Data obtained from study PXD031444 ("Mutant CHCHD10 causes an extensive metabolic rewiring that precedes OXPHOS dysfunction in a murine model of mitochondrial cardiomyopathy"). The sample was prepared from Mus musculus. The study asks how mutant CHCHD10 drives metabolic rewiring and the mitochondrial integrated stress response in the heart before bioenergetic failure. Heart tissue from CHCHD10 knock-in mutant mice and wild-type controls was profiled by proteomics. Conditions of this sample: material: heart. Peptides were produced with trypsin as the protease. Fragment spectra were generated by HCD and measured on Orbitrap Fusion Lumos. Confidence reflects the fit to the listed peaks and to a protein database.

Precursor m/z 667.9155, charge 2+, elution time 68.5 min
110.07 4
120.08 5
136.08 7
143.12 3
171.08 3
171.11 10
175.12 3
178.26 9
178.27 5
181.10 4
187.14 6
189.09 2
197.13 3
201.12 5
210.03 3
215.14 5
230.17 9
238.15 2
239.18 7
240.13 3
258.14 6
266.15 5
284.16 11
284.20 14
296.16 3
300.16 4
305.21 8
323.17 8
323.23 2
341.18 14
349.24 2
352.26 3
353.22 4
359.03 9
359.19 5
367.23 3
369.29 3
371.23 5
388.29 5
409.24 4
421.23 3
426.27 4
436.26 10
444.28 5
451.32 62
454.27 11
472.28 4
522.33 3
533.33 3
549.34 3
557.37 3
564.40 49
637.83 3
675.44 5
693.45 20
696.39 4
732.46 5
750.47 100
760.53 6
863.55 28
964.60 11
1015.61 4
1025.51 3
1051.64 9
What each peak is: 451.32 [y(1)]; 564.40 [y(2)]; 693.45 [y(3)]; 750.47 [y(4)]; 863.55 [y(5)]; 964.60 [y(6)]; 1051.64 [y(7)]; 171.11 [b(2)]; 284.20 [b(3)]; 371.23 [b(4)]; 472.28 [b(5)]; 675.44 [y(3)-H2O]; 732.46 [y(4)-H2O]; 353.22 [b(4)-H2O]; 454.27 [b(5)-H2O]; 143.12 [a(2)]; 444.28 [a(5)]; 171.08 [internal ST-H2O]; 187.14 [internal TL-CO]; 189.09 [internal ST]; 197.13 [internal TL-H2O]; 201.12 [internal LS]; 215.14 [internal TL]; 240.13 [internal GLS-H2O]; 258.14 [internal GLS]; 300.16 [internal LGE]; 359.19 [internal GLST]; 305.21 [cleaved tag]
Match: LGLSTLGELK(+304.21)
ID confidence: confident
Not ruled out: -
Calculated mass: 1333.8142 Da; Error: +1.7 ppm; Intensity explained: 69%; Bond coverage: 8 of 9; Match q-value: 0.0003; From protein: Tumor protein D54 (Tpd52l2, Q9CYZ2); Residues: 81-90; Neutral mass: 1333.816 Da; Order not fixed by the main ion series: L1-G2